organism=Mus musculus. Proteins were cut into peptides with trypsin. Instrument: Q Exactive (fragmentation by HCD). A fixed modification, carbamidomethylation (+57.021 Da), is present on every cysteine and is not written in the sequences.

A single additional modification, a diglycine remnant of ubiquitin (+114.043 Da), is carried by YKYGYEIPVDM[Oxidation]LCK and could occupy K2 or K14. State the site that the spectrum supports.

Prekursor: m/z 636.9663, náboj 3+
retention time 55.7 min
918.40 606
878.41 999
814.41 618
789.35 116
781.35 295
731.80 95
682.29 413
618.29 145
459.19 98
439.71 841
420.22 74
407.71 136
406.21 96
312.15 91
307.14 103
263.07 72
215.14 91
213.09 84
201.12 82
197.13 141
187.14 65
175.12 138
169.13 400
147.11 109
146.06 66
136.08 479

Agreement with y7^2 at 439.71, y7 at 878.41 and b6 at 918.40 is found for K2 but not for K14. The peptide is YK[GG]YGYEIPVDM[Oxidation]LCK; the site is K2.

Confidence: 99%
Peak assignments:
136.08 Y immonium
147.11 y1
169.13 internal PV-28
197.13 internal PV
263.07 internal DM[Oxidation]
307.14 y2
312.15 internal PVD
406.21 b2
407.71 y7-64^2
420.22 y3
439.71 y7^2
459.19 internal PVDM[Oxidation]
618.29 y5-64
682.29 y5
781.35 y6
789.35 b5
814.41 y7-64
878.41 y7
918.40 b6